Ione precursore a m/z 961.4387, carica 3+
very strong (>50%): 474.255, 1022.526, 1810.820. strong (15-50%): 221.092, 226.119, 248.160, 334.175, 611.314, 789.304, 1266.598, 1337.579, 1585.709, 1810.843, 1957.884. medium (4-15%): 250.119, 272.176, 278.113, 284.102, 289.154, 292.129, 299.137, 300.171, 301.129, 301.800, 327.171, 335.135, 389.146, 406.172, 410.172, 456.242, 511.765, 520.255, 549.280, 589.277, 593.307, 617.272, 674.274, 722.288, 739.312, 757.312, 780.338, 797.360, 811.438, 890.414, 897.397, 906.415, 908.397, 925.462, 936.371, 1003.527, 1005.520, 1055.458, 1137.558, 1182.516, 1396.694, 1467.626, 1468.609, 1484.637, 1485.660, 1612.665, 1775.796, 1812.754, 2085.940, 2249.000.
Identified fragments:
y2: 248.160
y4: 474.255
y5: 611.314
y7: 811.438
y8: 925.462
y9: 1022.526
y9(2+): 511.765
y10: 1137.558
y11: 1266.598
y13: 1585.709
y15: 1810.820
y16: 1957.884
y18: 2085.940
y19: 2249.000
b2: 221.092
b3: 334.175
b4: 520.255
b6: 797.360
y4-H2O: 456.242
y5-H2O: 593.307
y12-NH3: 1467.626
y15-NH3(2+): 897.397
b5-NH3: 617.272
b6-NH3: 780.338
b8-NH3: 908.397
b9-NH3: 1055.458
internal PQ: 226.119
internal NY-CO: 250.119
internal LW-CO: 272.176
internal NY: 278.113
internal YGA: 292.129
internal LW: 300.171
internal WN: 301.129
internal NYG: 335.135
internal NYGA: 406.172
internal PNSIH: 549.280
internal PQTW[+31.9898]E: 674.274
internal PQTW[+31.9898]ED: 789.304
Ranked matches:
1. GYLWNYGAFPQTW[+31.9898]EDPNSIHPETK (90%)
Molecular formula: C133H180N32O41
Theoretical neutral mass: 2881.2984 Da
Backbone bonds with an ion: 16 of 23
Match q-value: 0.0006
From protein: Inorganic pyrophosphatase (SMACR_00229, A0A8S9A903)
Order not fixed by the main ion series: G1-Y2, G7-A8, P10-Q11, T12-W13, S18-I19, P21-E22, T23-K24

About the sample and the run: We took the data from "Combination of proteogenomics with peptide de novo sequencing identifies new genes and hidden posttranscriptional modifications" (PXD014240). The sample comes from Sordaria macrospora. Conditions of this sample: strain: R19027 (wild type); genotype: wild type; genome: PRJNA391581; material: mycelium; time: 7 days; medium: BMM liquid medium; method: trypsin digestion, pH 8. enzyme=trypsin.